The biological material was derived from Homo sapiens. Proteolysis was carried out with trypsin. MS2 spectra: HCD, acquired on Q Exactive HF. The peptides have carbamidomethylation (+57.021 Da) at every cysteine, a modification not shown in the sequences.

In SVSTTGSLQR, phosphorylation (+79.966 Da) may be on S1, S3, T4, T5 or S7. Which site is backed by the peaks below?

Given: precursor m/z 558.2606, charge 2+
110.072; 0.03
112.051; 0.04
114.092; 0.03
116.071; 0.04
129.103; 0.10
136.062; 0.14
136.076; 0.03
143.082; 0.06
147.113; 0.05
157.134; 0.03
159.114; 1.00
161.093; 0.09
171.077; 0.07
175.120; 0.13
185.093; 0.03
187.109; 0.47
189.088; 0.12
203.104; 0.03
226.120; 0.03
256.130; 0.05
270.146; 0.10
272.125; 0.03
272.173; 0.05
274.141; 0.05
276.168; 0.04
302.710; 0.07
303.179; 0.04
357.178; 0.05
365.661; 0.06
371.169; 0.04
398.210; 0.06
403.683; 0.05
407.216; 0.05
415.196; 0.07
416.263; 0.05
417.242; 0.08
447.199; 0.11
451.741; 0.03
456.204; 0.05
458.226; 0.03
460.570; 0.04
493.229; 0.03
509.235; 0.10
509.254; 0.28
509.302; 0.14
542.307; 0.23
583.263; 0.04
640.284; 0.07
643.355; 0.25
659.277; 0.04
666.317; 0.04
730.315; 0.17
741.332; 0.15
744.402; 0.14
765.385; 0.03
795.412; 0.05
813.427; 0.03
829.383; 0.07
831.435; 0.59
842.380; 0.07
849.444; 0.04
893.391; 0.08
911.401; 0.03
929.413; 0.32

SVSTTGS(+79.97)LQR, modified at S7. On the basis of y4 at 583.263 and y5 at 640.284, the site that fits is S7, not T5. Agreement with y6++ at 371.169, y5 at 640.284 and y6 at 741.332 is found for S7 but not for T4. When tested against y5 at 640.284, y6 at 741.332 and y7 at 842.380, the placement at S7 holds and the placement at S3 does not.

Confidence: 99%
What each peak is:
a2	159.114
internal ST-CO	161.093
internal ST-H2O	171.077
y1	175.120
internal TT-H2O	185.093
b2	187.109
internal ST	189.088
internal TT	203.104
b3-H2O	256.130
b3	274.141
y2	303.179
b4-H2O	357.178
y6++	371.169
y3	416.263
y8-H2O++	456.204
b5-H2O	458.226
y5-H3PO4	542.307
y4	583.263
y5	640.284
y6-H3PO4	643.355
y6	741.332
y7-H3PO4	744.402
y8-H3PO4	831.435
y7	842.380
y8-H2O	911.401
y8	929.413